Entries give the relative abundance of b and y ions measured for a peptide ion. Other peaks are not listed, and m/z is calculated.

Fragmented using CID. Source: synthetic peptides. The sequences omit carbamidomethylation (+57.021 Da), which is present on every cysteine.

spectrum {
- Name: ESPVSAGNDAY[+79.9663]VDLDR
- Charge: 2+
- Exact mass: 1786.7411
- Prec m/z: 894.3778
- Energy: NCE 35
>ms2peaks
	290.146 <0.020> (y2)
	403.230 <0.080> (y3)
	413.203 <0.050> (b4)
	500.235 <0.040> (b5)
	518.257 <0.150> (y4)
	523.713 <0.020> (y8^2+)
	571.272 <0.030> (b6)
	580.735 <0.020> (y9^2+)
	609.245 <0.040> (y10^2+)
	617.325 <0.230> (y5)
	628.294 <0.030> (b7)
	644.764 <0.050> (y11^2+)
	688.280 <0.240> (y12^2+)
	742.337 <0.050> (b8)
	786.341 <1.000> (y14^2+)
	829.857 <0.100> (y15^2+)
	857.364 <0.170> (b9)
	860.355 <0.150> (y6)
	928.401 <0.040> (b10)
	931.392 <0.160> (y7)
	1046.419 <0.150> (y8)
	1160.462 <0.140> (y9)
	1171.430 <0.070> (b11)
	1217.483 <0.480> (y10)
	1270.499 <0.050> (b12)
	1288.521 <0.220> (y11)
	1375.553 <0.340> (y12)
	1385.526 <0.040> (b13)
	1498.610 <0.020> (b14)
	1613.637 <0.020> (b15)
	1658.706 <0.010> (y15)
}

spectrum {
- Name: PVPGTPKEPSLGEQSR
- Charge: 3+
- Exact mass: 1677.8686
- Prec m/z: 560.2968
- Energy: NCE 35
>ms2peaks
	197.128 <0.050> (b2)
	614.320 <0.020> (y11^2+)
	741.881 <1.000> (y14^2+)
}

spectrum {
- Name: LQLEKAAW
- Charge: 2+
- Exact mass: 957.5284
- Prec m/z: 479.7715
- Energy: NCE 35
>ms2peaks
	205.097 <0.160> (y1)
	242.150 <0.430> (b2)
	276.134 <0.040> (y2)
	342.208 <0.010> (b6^2+)
	347.171 <0.010> (y3)
	355.234 <0.090> (b3)
	377.727 <0.020> (b7^2+)
	423.229 <0.070> (y7^2+)
	604.309 <0.200> (y5)
	612.372 <0.010> (b5)
	683.409 <0.030> (b6)
	717.393 <1.000> (y6)
	754.446 <0.320> (b7)
	845.452 <0.020> (y7)
}

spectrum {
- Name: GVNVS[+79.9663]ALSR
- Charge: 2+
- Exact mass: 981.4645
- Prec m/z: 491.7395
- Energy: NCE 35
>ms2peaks
	157.097 <0.110> (b2)
	175.119 <0.160> (y1)
	262.151 <0.530> (y2)
	271.140 <0.220> (b3)
	307.139 <0.020> (y5^2+)
	356.673 <0.030> (y6^2+)
	370.208 <0.280> (b4)
	375.235 <0.200> (y3)
	413.695 <1.000> (y7^2+)
	446.272 <0.180> (y4)
	463.229 <0.810> (y8^2+)
	537.207 <0.030> (b5)
	608.244 <0.090> (b6)
	613.271 <0.620> (y5)
	712.339 <0.220> (y6)
	721.328 <0.210> (b7)
	808.360 <0.100> (b8)
	826.382 <0.270> (y7)
}

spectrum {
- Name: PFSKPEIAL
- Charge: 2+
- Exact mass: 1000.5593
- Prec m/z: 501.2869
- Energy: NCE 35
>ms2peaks
	203.139 <0.140> (y2)
	245.128 <0.270> (b2)
	316.223 <0.020> (y3)
	332.160 <0.070> (b3)
	343.679 <0.040> (b6^2+)
	379.226 <0.060> (y7^2+)
	400.221 <0.260> (b7^2+)
	435.740 <0.800> (b8^2+)
	445.266 <0.090> (y4)
	460.255 <0.100> (b4)
	542.318 <0.120> (y5)
	557.308 <0.010> (b5)
	670.413 <0.050> (y6)
	686.351 <0.070> (b6)
	757.445 <1.000> (y7)
	799.435 <0.290> (b7)
	870.472 <0.280> (b8)
	904.514 <0.200> (y8)
}

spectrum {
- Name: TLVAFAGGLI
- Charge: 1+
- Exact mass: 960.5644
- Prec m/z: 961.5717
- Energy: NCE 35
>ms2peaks
	430.266 <0.020> (y5)
	532.313 <0.040> (b5)
	577.334 <0.060> (y6)
	603.350 <0.090> (b6)
	648.372 <0.050> (y7)
	660.372 <0.030> (b7)
	717.393 <0.140> (b8)
	747.440 <0.030> (y8)
	830.477 <1.000> (b9)
}

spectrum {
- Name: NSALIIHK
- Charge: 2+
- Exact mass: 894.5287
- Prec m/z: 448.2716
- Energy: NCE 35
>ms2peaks
	147.113 <0.106> (y1)
	202.082 <0.489> (b2)
	255.674 <0.064> (y4^2+)
	273.119 <0.489> (b3)
	284.172 <0.128> (y2)
	347.734 <0.149> (y6^2+)
	386.203 <0.277> (b4)
	391.250 <0.447> (y7^2+)
	397.256 <0.362> (y3)
	499.287 <0.128> (b5)
	510.340 <0.617> (y4)
	612.372 <0.085> (b6)
	623.424 <0.894> (y5)
	694.461 <1.000> (y6)
	749.430 <0.340> (b7)
	781.493 <0.064> (y7)
}

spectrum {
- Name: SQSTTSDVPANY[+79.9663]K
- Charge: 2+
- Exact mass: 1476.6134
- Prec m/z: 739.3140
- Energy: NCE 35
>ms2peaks
	216.098 <0.030> (b2)
	303.130 <0.030> (b3)
	386.175 <0.020> (y6^2+)
	390.142 <0.040> (y2)
	404.178 <0.020> (b4)
	487.205 <0.040> (y8^2+)
	504.185 <0.040> (y3)
	505.225 <0.020> (b5)
	575.223 <0.030> (y4)
	592.257 <0.030> (b6)
	631.769 <0.070> (y11^2+)
	672.275 <1.000> (y5)
	695.798 <0.050> (y12^2+)
	707.284 <0.120> (b7)
	771.344 <0.180> (y6)
	806.353 <0.250> (b8)
	886.371 <0.100> (y7)
	903.405 <0.020> (b9)
	973.403 <0.190> (y8)
	974.443 <0.060> (b10)
	1074.450 <0.130> (y9)
	1088.485 <0.030> (b11)
	1175.498 <0.070> (y10)
	1262.530 <0.170> (y11)
	1331.515 <0.020> (b12)
}